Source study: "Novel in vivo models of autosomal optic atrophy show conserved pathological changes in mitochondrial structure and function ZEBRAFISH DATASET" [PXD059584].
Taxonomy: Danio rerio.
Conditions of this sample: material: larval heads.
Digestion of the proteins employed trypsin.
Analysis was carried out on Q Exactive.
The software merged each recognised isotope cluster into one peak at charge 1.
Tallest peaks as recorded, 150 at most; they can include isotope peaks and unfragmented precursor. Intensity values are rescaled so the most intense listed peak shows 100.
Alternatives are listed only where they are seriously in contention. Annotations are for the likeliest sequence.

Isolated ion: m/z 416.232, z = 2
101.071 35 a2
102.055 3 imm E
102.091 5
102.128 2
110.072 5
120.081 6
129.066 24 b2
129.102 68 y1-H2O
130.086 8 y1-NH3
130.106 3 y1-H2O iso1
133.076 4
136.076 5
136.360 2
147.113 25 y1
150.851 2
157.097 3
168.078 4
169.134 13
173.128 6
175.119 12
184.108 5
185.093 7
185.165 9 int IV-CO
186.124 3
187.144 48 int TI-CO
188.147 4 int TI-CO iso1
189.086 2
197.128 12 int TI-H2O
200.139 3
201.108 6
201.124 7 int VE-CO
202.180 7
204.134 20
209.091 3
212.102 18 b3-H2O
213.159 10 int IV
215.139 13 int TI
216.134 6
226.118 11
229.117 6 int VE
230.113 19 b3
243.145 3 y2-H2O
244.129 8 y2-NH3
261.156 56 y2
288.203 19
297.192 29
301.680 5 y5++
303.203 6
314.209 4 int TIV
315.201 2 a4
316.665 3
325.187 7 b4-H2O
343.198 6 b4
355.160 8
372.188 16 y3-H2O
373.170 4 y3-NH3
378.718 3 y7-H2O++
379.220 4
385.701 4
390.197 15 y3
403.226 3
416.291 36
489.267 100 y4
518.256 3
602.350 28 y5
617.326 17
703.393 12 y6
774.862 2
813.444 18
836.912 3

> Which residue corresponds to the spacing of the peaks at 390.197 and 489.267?
That is a gap of 99.070, so it matches valine (V) (residue mass 99.068).

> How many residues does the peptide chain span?
Its length is 8 residues.

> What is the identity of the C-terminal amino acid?
The residue is lysine (K).

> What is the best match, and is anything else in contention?
GATIVENK
Confidence: 0.99
Could also be: none close

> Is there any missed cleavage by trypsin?
There are none.

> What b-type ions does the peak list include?
b2, b3 and b4.